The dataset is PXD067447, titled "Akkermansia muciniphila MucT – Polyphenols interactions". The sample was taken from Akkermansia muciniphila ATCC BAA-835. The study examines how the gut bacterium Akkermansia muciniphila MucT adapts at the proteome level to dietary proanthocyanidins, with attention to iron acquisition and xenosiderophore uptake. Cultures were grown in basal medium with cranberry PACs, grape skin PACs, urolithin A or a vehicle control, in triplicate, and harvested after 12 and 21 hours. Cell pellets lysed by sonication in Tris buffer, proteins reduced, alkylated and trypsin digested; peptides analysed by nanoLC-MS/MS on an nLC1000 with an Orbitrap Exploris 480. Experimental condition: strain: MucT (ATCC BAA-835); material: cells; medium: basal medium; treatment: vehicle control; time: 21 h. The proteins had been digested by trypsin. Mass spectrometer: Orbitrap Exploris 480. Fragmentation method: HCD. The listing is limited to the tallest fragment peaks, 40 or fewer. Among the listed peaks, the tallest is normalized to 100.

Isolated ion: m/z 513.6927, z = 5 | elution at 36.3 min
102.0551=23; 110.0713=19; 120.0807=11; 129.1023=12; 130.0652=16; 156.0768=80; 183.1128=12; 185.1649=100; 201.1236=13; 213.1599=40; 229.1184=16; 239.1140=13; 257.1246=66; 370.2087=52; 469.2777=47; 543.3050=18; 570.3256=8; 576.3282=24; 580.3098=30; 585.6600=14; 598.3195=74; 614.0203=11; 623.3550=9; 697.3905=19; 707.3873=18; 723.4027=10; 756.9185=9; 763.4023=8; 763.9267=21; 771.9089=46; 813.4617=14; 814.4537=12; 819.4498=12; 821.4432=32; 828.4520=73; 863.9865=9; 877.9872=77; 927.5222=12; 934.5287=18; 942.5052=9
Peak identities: 156.0768 y1; 257.1246 y2; 370.2087 y3; 469.2777 y4; 598.3195 y5; 697.3905 y6; 213.1599 b2; 813.4617 b13²⁺; 877.9872 b14²⁺; 585.6600 b14³⁺; 934.5287 b15²⁺; 623.3550 b15³⁺; 239.1140 y2-H2O; 580.3098 y5-H2O; 185.1649 a2; 183.1128 internal-LS-H2O; 201.1236 internal-LS; 229.1184 internal-VE; 102.0551 immonium E; 110.0713 immonium H
What it could be:
1. IVETRPLSKLKC(+71.04)WELVEVLTH, unlikely, 35%
2. another sequence or form, likely, 65%
Precursor neutral mass: 2563.427 Da